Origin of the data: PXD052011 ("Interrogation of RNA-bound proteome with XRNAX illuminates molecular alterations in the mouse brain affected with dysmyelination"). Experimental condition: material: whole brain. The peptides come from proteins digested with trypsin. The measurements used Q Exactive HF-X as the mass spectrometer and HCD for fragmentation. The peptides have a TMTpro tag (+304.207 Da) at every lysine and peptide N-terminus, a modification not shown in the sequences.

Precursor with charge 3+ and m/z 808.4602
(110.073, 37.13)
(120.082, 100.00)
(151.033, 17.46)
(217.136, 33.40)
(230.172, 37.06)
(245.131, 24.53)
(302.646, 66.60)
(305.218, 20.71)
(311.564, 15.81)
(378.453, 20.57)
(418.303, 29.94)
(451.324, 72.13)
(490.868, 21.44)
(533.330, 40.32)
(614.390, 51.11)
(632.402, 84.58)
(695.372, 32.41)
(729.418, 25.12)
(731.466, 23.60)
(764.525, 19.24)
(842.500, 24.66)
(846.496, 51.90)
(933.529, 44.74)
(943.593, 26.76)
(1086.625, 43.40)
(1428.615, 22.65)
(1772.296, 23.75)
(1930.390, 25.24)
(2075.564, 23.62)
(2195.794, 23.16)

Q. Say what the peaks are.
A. 120.082 [imm. F], 217.136 [internal PF-CO], 245.131 [internal PF], 305.218 [whole tag], 418.303 [b1], 451.324 [y1], 533.330 [b2], 614.390 [y2], 632.402 [b3], 729.418 [y3], 731.466 [b4], 842.500 [y4], 846.496 [b5], 933.529 [b6], 1086.625 [y6]

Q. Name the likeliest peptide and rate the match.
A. {"LDVVDSFGTVPFLDYK": "very strong"}

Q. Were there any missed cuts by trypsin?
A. The peptide contains none.

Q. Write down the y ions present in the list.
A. y1, y2, y3, y4 and y6.